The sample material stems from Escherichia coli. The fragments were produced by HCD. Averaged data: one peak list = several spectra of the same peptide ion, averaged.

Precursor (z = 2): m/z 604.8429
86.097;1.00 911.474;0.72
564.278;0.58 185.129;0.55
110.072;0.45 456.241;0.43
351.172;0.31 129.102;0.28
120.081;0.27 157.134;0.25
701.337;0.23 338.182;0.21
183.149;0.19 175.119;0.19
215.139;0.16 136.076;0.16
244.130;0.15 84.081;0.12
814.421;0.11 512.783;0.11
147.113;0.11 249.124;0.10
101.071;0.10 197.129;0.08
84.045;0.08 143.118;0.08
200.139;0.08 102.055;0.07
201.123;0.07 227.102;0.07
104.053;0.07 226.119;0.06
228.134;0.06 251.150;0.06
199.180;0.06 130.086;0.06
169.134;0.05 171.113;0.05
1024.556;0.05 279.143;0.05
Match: LALPLHPEYR
Est. probability: 0.99
Elemental formula: C57H89N15O14
Marked peaks:
mz,ion
175.119,y1 +R
338.182,y2 +Y
564.278,y4 +PE
701.337,y5 +H
351.172,y5++
814.421,y6 +L
911.474,y7 +P
456.241,y7++
1024.556,y8 +L
512.783,y8++
185.129,b2 +LA
157.134,a2
227.102,int. PE
251.150,int. LH
84.045,imm. E-H2O
86.097,imm. L/I
102.055,imm. E
110.072,imm. H
136.076,imm. Y